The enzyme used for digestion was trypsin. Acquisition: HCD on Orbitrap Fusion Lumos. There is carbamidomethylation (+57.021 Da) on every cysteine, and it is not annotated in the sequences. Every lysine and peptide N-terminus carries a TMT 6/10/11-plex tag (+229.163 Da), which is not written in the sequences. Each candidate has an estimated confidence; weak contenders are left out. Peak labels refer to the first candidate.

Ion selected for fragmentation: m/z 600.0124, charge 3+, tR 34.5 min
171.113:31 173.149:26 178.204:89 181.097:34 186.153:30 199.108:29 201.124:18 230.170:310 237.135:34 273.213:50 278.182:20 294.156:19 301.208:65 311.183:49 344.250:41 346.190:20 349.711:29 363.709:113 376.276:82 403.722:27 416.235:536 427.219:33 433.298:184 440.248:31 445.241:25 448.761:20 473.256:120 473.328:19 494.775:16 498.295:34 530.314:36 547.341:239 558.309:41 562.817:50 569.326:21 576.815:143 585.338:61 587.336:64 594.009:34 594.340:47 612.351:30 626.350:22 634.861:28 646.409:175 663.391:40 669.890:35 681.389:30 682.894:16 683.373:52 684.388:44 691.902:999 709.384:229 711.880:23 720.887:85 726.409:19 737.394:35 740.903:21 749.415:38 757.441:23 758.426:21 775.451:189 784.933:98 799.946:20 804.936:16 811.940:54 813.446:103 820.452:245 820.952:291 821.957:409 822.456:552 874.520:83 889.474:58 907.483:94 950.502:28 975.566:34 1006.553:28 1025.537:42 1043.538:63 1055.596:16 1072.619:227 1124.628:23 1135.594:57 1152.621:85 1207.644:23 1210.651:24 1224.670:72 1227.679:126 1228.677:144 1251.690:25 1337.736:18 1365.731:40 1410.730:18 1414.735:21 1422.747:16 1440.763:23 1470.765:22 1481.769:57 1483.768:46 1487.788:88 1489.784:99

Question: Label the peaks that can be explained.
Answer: y1+ 376.276, y2+ 433.298, y3+ 547.341, y4+ 646.409, y5+ 775.451, y6+ 874.520, y7+ 975.566, y8+ 1072.619, y10++ 663.391, y11++ 691.902, y12++ 749.415, b1+ 301.208, b2+ 416.235, b3+ 473.256, b5+ 726.409, b5++ 363.709, b9+ 1152.621, b9++ 576.815, b10+ 1251.690, b10++ 626.350, b11+ 1365.731, b11++ 683.373, b12+ 1422.747, b12++ 711.880, y3-NH3+ 530.314, y5-H2O+ 757.441, y5-NH3+ 758.426, y8-NH3+ 1055.596, y11-H2O++ 682.894, y12-NH3++ 740.903, b5-NH3+ 709.384, b6-NH3++ 403.722, b7-NH3+ 907.483, b8-NH3+ 1006.553, b9-NH3+ 1135.594, a1+ 273.213, a9+ 1124.628, a11+ 1337.736, p-H2O+++ 594.009, p-NH3+++ 594.340, internal PT-CO 171.113, internal PT-H2O 181.097, internal PT 199.108, internal TV 201.124, internal GPR 311.183, internal PTVE 427.219, whole tag 230.170

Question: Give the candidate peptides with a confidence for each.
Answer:
#1 ADGPRPTVEVNGK 99%

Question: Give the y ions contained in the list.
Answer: y1, y2, y3, y4, y5, y6, y7, y8, y10, y11 and y12.

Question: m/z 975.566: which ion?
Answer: The signal at m/z 975.566 is annotated y7+: the last 7 residues (TVEVNGK), charge 1+.

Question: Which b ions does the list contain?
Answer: b1, b2, b3, b5, b9, b10, b11 and b12.

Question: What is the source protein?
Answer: Glutathione reductase, mitochondrial (Gsr, P47791), residues 155 to 167.